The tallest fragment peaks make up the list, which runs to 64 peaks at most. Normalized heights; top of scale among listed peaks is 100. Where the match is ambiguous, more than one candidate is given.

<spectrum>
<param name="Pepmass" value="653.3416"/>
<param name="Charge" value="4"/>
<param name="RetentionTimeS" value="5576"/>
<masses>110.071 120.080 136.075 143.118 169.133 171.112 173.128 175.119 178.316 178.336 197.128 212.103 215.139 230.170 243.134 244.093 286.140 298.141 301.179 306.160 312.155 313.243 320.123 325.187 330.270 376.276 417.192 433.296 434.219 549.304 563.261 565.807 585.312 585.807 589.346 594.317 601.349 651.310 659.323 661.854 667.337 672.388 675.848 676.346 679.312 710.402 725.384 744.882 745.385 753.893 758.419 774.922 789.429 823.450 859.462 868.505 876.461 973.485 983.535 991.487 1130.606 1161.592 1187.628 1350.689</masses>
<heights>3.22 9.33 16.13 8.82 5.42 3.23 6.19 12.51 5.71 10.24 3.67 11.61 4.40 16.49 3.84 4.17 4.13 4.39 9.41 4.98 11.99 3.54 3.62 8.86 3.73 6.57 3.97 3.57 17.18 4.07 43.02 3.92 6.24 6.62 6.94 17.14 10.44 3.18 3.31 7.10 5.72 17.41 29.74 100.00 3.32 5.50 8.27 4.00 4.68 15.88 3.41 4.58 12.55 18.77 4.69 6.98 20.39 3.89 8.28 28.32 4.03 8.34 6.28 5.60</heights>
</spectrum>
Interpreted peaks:
  676.346 y(5)
  563.261 y(4)
  675.848 b(10)(2+)
  991.487 y(8)
  876.461 y(7)
  672.388 b(4)
  434.219 y(3)
  594.317 b(9)(2+)
  230.170 tag ion
  136.075 immonium Y
  753.893 b(12)(2+)
  789.429 y(6)
  175.119 y(1)
  312.155 int PVD
  601.349 b(3)
  301.179 b(3)(2+)
  120.080 immonium F
  143.118 int GI-CO
  1161.592 y(10)
  983.535 b(7)
  725.384 b(11)(2+)
  868.505 b(6)
  585.807 b(9)-NH3(2+)
  1187.628 b(9)
  585.312 b(9)-H2O(2+)
  667.337 b(10)-NH3(2+)
  1350.689 b(10)
  169.133 int PV-CO
  306.160 y(2)
  745.385 b(12)-NH3(2+)
  215.139 int LE-CO
  244.093 b(2)
  286.140 int GID
  1130.606 b(8)
  744.882 b(12)-H2O(2+)
  417.192 y(3)-NH3
  565.807 b(8)(2+)
  973.485 y(8)-H2O
  243.134 int LE
  197.128 int PV
  320.123 int DFG
  679.312 int PVDFGY
  659.323 y(5)-NH3
  171.112 int GI
Best match: NEK[TMT6plex]APVDFGYVGIDSILEQMR
How sure: 99%
Lower-ranked matches: none found
Molecular formula: C113[13C]4H185N28[15N]O36S | Monoisotopic mass: 2609.3362 Da | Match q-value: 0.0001 | From protein: Septin-9 (SEPTIN9, Q9UHD8) | Organism: Homo sapiens | Order not fixed by the main ion series: N1-E2, P5-V6

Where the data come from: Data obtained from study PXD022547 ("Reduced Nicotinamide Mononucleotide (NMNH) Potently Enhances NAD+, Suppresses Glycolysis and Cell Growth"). Biological source: Homo sapiens. Conditions of this sample: material: cultured cells. Protease used: trypsin. Tandem mass spectra were obtained on Orbitrap Fusion Lumos by means of HCD fragmentation.